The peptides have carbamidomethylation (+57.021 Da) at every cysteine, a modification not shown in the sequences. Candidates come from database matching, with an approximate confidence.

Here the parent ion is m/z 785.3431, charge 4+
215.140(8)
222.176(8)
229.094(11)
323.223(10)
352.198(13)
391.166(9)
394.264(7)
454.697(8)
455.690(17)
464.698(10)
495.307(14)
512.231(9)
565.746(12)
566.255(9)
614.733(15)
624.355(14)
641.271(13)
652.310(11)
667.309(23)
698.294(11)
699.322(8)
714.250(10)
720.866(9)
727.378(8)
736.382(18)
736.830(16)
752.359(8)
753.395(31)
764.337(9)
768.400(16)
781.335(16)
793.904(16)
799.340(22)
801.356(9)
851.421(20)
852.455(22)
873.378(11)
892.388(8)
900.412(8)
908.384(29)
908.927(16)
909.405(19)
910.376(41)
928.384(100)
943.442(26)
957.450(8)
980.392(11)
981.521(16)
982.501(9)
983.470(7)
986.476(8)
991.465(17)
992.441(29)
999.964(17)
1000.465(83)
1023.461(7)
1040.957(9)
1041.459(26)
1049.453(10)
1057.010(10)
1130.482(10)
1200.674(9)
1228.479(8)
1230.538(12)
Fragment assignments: {"y2 +AK(+4)": 222.176, "y3 +T": 323.223, "y4 +A": 394.264, "y5 +T": 495.307, "y6 +E": 624.355, "y7 +E": 753.395, "y8 +V": 852.455, "y9 +E": 981.521, "y11 +SK(+4)": 1200.674, "y14²⁺ +EQE": 793.904, "y15²⁺ +D": 851.421, "y16²⁺ +D": 908.927, "y17²⁺ +S(ph)": 992.441, "y18²⁺ +N": 1049.453, "b2 +TL": 215.140, "b3 +H": 352.198, "b4 +C": 512.231, "b5 +E": 641.271, "b6 +G": 698.294, "b7 +T": 799.340, "b8 +E": 928.384, "b8²⁺": 464.698, "b9 +I": 1041.459, "y13-NH3²⁺": 720.866, "y16-NH3²⁺": 900.412, "y17-H3PO4²⁺": 943.442, "y18-H3PO4²⁺": 1000.465, "y18-NH3²⁺": 1040.957, "y19-H3PO4²⁺": 1057.010, "b7-H2O": 781.335, "b7-H2O²⁺": 391.166, "b8-H2O": 910.376, "b8-H2O²⁺": 455.690, "b9-H2O": 1023.461}
What it could be: {"TLHCEGTEINS(ph)DDEQESK(+4)EVEETATAK(+4)": 0.98}
Mods: phosphorylation on S11, a SILAC label on K18 and a SILAC label on K27 | Precursor error: -1.2 ppm | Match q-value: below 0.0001 | Measured neutral mass: 3137.343 Da | Stretches of unproven order: T1-L2, E14-E16, S17-K18, A26-K27

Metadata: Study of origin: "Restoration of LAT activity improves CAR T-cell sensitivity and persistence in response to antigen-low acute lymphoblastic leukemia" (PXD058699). In terms of species, the sample is from Homo sapiens. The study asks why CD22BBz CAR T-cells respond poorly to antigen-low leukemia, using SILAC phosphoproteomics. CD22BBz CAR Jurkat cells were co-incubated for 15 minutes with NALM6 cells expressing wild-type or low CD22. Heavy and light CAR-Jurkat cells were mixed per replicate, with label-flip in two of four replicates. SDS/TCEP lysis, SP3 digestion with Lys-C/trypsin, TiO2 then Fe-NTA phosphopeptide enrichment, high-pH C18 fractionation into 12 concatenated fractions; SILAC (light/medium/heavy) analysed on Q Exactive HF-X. The proteins had been digested by trypsin. Instrument and fragmentation method: Q Exactive HF-X, HCD.